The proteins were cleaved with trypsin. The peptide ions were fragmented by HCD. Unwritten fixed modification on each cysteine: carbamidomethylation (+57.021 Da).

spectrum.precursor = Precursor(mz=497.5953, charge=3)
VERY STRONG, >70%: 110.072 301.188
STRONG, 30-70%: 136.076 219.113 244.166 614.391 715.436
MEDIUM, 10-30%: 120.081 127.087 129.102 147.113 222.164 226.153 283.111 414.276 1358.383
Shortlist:
1. M(+15.99)YQSLHTTVIGPK | confident
Theoretical neutral mass: 1489.7599 Da
Mass error: +2.8 ppm
Backbone bonds with an ion: 6 of 12
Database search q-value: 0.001
From protein: GTP pyrophosphokinase (relA, O54408)
Protein positions: 307-319
Order not fixed by the main ion series: M1-H6, T8-V9
Peak labels:
imm H	110.072
y1-H2O	129.102
imm Y	136.076
y1	147.113
y2	244.166
a2	283.111
y3	301.188
y4	414.276
y6	614.391
y7	715.436